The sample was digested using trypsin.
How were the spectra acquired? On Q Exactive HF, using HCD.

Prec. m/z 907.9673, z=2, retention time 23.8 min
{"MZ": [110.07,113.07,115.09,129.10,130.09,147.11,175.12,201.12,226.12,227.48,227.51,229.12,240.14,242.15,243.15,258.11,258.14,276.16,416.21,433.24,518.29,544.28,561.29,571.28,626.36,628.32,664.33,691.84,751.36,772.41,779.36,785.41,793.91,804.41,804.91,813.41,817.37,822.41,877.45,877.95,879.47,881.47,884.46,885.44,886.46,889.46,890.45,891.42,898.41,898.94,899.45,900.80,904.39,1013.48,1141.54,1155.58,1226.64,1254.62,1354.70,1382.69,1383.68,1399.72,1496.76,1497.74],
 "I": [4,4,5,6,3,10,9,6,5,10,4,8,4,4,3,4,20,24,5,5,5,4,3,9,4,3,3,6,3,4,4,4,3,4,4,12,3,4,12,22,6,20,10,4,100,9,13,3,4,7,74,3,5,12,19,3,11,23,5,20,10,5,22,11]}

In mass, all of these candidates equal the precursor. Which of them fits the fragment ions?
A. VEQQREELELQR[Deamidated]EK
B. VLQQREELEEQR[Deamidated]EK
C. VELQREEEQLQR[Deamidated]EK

C fits best.

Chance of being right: 90%
Matched peaks: 129.10 (y1-H2O); 130.09 (y1-NH3); 147.11 (y1); 201.12 (a2); 229.12 (b2); 242.15 (internal LQ); 258.14 (y2-H2O); 276.16 (y2); 416.21 (y3-NH3); 433.24 (y3); 544.28 (y4-NH3); 561.29 (y4); 571.28 (b9^2); 626.36 (b5); 664.33 (y10-H2O^2); 691.84 (b11^2); 785.41 (y6-NH3); 793.91 (y12^2); 884.46 (b7); 899.45 (p-NH3^2); 1013.48 (b8); 1141.54 (b9); 1226.64 (a10); 1254.62 (b10); 1354.70 (a11); 1382.69 (b11)